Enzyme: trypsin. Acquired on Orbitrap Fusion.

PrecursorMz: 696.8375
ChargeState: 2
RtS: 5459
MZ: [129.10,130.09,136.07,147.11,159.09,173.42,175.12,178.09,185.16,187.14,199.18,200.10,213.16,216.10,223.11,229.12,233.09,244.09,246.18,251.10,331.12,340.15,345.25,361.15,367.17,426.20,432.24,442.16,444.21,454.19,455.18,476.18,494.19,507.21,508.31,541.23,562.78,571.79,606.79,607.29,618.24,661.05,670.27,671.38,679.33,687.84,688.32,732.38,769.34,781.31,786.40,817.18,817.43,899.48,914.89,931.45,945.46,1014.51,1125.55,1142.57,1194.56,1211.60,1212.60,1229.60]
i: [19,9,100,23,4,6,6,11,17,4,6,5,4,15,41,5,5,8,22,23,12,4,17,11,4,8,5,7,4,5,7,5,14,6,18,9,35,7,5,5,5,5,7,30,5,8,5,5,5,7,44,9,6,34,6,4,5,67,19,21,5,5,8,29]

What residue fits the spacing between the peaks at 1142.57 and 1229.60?
Peak-to-peak difference 87.03; matches serine (S), residue mass 87.03.

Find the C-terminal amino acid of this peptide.
Lysine, written K.

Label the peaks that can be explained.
{"y1-H2O": 129.10, "y1-NH3": 130.09, "immonium Y": 136.07, "y1": 147.11, "int. SQ": 216.10, "a2": 223.11, "int. DL": 229.12, "b2-H2O": 233.09, "int. QD": 244.09, "y2": 246.18, "b2": 251.10, "int. SQD": 331.12, "y3": 345.25, "b3-H2O": 361.15, "int. YYV": 426.20, "int. DYY": 442.16, "b4-H2O": 476.18, "b4": 494.19, "int. DLDY": 507.21, "y4": 508.31, "int. DYYV": 541.23, "y9-H2O++": 562.78, "y9++": 571.79, "y10-NH3++": 606.79, "y10-NH3++ M+1": 607.29, "y5": 671.38, "p-NH3++": 688.32, "y6": 786.40, "y7": 899.48, "y8": 1014.51, "y9-NH3": 1125.55, "y9": 1142.57, "y10-H2O": 1211.60, "y10-H2O M+1": 1212.60, "y10": 1229.60}

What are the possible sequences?
YSQDLDYYVVK, very strong, 99%

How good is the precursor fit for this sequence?
Computed m/z 696.8377, giving -0.3 ppm error.